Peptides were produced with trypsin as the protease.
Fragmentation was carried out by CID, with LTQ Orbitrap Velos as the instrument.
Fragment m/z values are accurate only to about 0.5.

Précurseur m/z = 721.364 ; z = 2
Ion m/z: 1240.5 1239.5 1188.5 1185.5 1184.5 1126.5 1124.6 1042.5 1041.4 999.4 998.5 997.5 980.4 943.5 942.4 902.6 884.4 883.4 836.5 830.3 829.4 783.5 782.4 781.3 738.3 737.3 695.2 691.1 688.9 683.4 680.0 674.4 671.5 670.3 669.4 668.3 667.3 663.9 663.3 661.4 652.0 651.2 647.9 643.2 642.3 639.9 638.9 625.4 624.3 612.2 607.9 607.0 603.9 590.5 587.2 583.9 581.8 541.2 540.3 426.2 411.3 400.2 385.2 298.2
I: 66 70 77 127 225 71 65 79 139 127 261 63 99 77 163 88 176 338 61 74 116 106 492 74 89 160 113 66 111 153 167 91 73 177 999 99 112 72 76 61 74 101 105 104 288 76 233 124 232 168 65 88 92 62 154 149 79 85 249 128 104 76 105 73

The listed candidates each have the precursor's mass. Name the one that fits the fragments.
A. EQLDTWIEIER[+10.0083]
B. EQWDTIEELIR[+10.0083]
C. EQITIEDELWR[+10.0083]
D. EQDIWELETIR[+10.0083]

Select B (EQWDTIEELIR[+10.0083]). b and y ions matched to peaks: 3 for A, 9 for B, 2 for C and 3 for D.

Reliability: 0.99
Marked peaks:
  669.4 y5
  782.4 y6
  883.4 y7
  642.3 b5-H2O
  998.5 y8
  540.3 y4
  1184.5 y9
  670.3 y5 M+1
  884.4 y7 M+1
  426.2 b3-H2O
  999.4 y8 M+1
  1185.5 y9 M+1
  783.5 y6 M+1
  411.3 y3
  298.2 y2
  1126.5 b9-H2O
  1239.5 b10-H2O